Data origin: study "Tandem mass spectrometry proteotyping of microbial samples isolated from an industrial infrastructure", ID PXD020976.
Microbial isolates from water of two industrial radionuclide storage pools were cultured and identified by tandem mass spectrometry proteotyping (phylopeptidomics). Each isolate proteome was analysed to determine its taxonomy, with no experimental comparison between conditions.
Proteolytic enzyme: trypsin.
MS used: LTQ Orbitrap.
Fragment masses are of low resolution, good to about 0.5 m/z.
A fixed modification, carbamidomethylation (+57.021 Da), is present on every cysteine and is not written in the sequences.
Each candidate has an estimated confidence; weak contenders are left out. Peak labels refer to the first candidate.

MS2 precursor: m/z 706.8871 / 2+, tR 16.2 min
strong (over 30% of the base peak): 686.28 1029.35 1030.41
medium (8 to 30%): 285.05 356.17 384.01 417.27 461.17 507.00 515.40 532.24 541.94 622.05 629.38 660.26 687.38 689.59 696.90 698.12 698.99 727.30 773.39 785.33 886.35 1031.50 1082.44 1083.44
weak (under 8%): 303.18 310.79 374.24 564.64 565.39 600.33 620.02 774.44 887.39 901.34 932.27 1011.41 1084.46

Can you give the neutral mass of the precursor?
Subtract 1.00728 from the m/z and multiply the result by 2: 1411.760 Da.

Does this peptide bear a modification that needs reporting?
Modifications to report: none.

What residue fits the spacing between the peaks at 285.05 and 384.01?
Delta = 98.96; match: valine (V) (residue mass 99.07).

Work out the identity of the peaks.
285.05 -> b3, 303.18 -> y2, 356.17 -> a4, 384.01 -> b4, 417.27 -> y3, 515.40 -> y9^2+, 532.24 -> y4, 564.64 -> y10^2+, 600.33 -> a6, 622.05 -> y11^2+, 629.38 -> y5, 686.28 -> y6, 687.38 -> y6 iso1, 698.12 -> precursor-H2O^2+, 727.30 -> b7, 785.33 -> y7, 932.27 -> y8, 1011.41 -> y9-H2O, 1029.35 -> y9, 1030.41 -> y9 iso1, 1082.44 -> a11

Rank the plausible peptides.
GLNVPFVGPDNRK (very high, 99%)

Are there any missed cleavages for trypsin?
The missed-cleavage count is 1, with no cut after R12.

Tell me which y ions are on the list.
y2, y3, y4, y5, y6, y7, y8, y9, y10 and y11.

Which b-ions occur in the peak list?
b3, b4 and b7.